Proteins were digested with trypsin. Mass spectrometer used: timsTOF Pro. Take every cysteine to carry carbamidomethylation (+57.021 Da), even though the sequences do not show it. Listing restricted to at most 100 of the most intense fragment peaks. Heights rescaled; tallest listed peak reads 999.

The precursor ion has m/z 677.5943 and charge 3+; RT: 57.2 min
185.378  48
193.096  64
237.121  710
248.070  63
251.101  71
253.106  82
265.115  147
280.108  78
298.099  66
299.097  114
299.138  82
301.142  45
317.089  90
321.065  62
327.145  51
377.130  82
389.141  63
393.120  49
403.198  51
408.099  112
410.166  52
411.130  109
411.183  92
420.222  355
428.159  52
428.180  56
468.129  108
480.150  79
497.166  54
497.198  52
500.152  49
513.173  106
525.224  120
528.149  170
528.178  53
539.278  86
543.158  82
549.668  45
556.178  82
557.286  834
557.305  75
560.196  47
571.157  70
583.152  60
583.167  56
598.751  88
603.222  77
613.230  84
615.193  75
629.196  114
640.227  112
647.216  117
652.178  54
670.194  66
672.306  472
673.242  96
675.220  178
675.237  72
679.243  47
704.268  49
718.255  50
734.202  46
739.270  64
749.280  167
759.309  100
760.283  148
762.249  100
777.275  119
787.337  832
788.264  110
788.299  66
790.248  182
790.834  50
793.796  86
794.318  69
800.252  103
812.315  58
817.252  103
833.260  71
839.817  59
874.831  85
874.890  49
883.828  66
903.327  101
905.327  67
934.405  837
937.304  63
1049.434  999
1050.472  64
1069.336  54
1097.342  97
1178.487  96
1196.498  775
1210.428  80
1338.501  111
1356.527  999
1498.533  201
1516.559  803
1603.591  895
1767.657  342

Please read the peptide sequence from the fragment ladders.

Converting the precursor at m/z 677.5943 (3+) to neutral mass gives 2029.761 Da.

Starting from water plus a proton (19.018), the y series reads from the C-terminus:
y ion 420.222: +401.204 = an unassigned stretch
y ion 557.286: +137.064 = H
y ion 672.306: +115.020 = D
y ion 787.337: +115.031 = D
y ion 934.405: +147.068 = F
y ion 1049.434: +115.029 = D
y ion 1196.498: +147.064 = F
y ion 1356.527: +160.029 = C(+57.02)
y ion 1516.559: +160.032 = C(+57.02)
y ion 1603.591: +87.032 = S
Final y -> MH+: 427.18 = an unassigned stretch

The b ladder begins at 1.007 (a proton) and is read from the N-terminus:
b2 265.115: +264.108 = maybe T + Y; order not shown
b3 428.180: +163.065 = Y
b5 675.237: +247.057 = maybe C(+57.02) + S; order not shown

What the steps support is [264.108 Da]YSCCFDFDDH[401.204 Da]; they leave the rest open.

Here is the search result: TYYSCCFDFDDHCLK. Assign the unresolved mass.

TY accounts for the 264.108 gap (calc. 264.111).
C(+57.02)LK accounts for the 401.204 gap (calc. 401.210).
Total: 2029.764 Da calculated, 2029.761 Da from the precursor.

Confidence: 99%
Marked peaks: 1049.434 [y8], 1356.527 [y10], 1603.591 [y12], 934.405 [y7], 557.286 [y4], 787.337 [y6], 1516.559 [y11], 1196.498 [y9], 237.121 [a2], 672.306 [y5], 420.222 [y3], 1498.533 [y11-H2O], 528.149 [int. DDHC], 265.115 [b2], 525.224 [y8++], 408.099 [int. SCC], 1338.501 [y10-H2O], 411.130 [int. YSC], 817.252 [b6-H2O], 1178.487 [y9-H2O], 598.751 [y9++], 793.796 [y12-NH3++], 874.831 [y13-H2O++], 675.237 [b5], 251.101 [int. YS], 883.828 [y13++], 248.070 [int. SC], 321.065 [int. CC], 428.180 [b3], 410.166 [b3-H2O], 497.198 [b4-H2O], 403.198 [y3-NH3], 393.120 [int. YSC-H2O]